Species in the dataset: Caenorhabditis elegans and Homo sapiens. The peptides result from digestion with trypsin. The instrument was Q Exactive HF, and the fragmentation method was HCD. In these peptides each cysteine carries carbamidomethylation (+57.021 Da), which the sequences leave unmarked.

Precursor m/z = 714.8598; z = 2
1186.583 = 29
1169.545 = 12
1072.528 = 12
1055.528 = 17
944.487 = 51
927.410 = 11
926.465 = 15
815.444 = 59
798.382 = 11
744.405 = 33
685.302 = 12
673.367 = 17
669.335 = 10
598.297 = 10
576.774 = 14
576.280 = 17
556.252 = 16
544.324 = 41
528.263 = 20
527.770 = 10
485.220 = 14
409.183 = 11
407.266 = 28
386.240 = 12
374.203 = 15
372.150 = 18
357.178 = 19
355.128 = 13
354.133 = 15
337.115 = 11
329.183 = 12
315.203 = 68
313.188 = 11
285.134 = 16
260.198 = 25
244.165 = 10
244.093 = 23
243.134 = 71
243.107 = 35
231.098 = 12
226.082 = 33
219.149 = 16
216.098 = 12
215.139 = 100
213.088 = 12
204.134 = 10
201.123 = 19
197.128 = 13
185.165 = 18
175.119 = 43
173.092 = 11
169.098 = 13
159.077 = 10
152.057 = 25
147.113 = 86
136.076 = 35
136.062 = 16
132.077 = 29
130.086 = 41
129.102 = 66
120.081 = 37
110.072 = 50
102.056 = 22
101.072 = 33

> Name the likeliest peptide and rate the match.
LENQEAAEHFLK (high)

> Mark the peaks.
mz,ion
101.07,Imm-Q
102.06,Imm-E
110.07,Imm-H
120.08,Imm-F
129.10,y1-H2O
130.09,y1-NH3
147.11,y1
215.14,a2
216.10,internal EN-CO
226.08,internal EN-H2O
243.11,internal NQ
243.13,b2
244.09,internal EN
260.20,y2
285.13,internal HF
329.18,a3
357.18,b3
372.15,internal ENQ
407.27,y3
409.18,internal AAEH
527.77,y9-H2O 2+
528.26,y9-NH3 2+
544.32,y4
673.37,y5
744.41,y6
815.44,y7
944.49,y8
1055.53,y9-NH3
1186.58,y10

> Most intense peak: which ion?
Peak at m/z 215.139, assigned a2: the first 2 residues (LE), charge 1+, minus CO.

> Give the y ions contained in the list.
y1, y2, y3, y4, y5, y6, y7, y8 and y10.

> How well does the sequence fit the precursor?
Theoretical m/z = 714.8595, thus error = +0.4 ppm.

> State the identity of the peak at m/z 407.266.
The m/z 407.266 peak is y3, meaning the last 3 residues (FLK), charge 1+.